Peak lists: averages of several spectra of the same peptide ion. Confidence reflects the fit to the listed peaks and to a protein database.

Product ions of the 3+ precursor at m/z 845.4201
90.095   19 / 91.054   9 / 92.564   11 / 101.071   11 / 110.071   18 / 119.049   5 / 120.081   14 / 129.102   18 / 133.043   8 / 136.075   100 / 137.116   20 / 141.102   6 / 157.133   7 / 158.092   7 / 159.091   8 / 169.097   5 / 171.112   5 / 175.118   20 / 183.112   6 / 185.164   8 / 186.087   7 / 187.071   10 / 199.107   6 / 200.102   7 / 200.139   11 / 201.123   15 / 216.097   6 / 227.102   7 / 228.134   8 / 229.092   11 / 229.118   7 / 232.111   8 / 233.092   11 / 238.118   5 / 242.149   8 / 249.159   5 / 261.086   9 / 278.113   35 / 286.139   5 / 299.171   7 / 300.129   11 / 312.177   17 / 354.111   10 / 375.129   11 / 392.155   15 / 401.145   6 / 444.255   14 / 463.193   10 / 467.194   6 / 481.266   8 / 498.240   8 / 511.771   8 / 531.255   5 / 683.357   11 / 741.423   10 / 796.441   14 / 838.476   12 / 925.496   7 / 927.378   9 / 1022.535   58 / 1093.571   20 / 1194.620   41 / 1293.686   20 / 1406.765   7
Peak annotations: {"y1": 175.118, "y2": 312.177, "y4": 498.240, "y6": 683.357, "y7": 796.441, "y9": 1022.535, "y9²⁺": 511.771, "y10": 1093.571, "y11": 1194.620, "y12": 1293.686, "y13": 1406.765, "b2": 278.113, "b3": 392.155, "b4": 463.193, "y1-NH3": 158.092, "b2-NH3": 261.086, "b3-NH3": 375.129, "int AP-CO": 141.102, "int AP": 169.097, "int LG": 171.112, "int VT-H2O": 183.112, "int NA": 186.087, "int GE": 187.071, "int PE-CO": 199.107, "int AQ": 200.102, "int VT": 201.123, "int QS": 216.097, "int PE": 227.102, "int NN": 229.092, "int NAL": 299.171, "int NNA": 300.129, "int SCY": 354.111, "int SCYL": 467.194, "Imm-Q": 101.071, "Imm-H": 110.071, "Imm-Y": 136.075}
Peptide: YNNALAQSCYLVTAPELGKGEHR
How sure: very strong
Mods: none | Chemical formula: C110H172N32O35S | Monoisotopic mass: 2533.2384 Da | Matched intensity: 68% | Protein: Ion-translocating oxidoreductase complex subunit G (rsxG, P77285) | Protein positions: 55-77 | Protein's organism: Escherichia coli | Residues the ladder does not order: Y1-N2, L5-Y10, P15-E16, G18-K19, G20-E21

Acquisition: Sample source (organism): Escherichia coli. The experiment used HCD for fragmentation.